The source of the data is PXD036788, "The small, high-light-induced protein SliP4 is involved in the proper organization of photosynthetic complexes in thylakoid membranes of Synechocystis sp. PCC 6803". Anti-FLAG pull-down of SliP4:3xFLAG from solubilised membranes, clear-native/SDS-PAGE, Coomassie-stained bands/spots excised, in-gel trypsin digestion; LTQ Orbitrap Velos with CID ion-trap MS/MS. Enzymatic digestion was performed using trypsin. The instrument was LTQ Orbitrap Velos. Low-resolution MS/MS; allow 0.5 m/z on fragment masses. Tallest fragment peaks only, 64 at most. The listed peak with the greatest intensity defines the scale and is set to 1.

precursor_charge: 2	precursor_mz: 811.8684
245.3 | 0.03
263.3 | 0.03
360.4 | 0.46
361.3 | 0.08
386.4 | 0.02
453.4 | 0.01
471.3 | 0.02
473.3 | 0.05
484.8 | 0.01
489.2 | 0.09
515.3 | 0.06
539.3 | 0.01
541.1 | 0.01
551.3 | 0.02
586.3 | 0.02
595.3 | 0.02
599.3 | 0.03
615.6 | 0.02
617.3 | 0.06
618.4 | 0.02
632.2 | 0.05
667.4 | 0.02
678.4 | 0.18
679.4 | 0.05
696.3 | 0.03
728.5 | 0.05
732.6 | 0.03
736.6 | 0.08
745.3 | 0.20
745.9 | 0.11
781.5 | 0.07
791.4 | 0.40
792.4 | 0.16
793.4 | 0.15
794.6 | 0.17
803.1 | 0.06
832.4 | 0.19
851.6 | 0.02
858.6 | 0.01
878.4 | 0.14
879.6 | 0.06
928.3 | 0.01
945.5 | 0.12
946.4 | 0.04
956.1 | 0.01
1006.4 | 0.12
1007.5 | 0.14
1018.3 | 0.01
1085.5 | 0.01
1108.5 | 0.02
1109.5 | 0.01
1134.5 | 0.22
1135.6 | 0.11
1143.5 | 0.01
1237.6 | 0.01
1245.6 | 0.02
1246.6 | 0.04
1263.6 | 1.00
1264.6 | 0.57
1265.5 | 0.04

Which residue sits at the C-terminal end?
Aspartate [D].

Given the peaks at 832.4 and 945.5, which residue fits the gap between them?
For a gap of 113.1, the match is leucine or isoleucine (L/I), with residue mass 113.1.

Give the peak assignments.
y2 +ED (263.3) | y3 +P (360.4) | y4 +E (489.2) | y5 +Q (617.3) | y6 +Q (745.3) | y7 +S (832.4) | y8 +L (945.5) | y9 +Y (1108.5) | b4 (515.3) | b5 +Y (678.4) | b6 +L (791.4) | b7 +S (878.4) | b8 +Q (1006.4) | b9 +Q (1134.5) | b10 +E (1263.6) | y4-H2O (471.3) | y5-H2O (599.3) | b10-H2O (1245.6) | b10-NH3 (1246.6) | y3+i (361.3) | y5+i (618.4) | b5+i (679.4) | b6+i (792.4) | b7+i (879.6) | y8+i (946.4) | y9+i (1109.5) | b9+i (1135.6) | b10+i (1264.6)

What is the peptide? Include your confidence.
TRQEYLSQQEPED - very high, 99%

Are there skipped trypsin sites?
The count is 1, after R2.

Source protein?
Slr1512 protein (slr1512, P73953), residues 194 to 206.

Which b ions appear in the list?
b4, b5, b6, b7, b8, b9 and b10.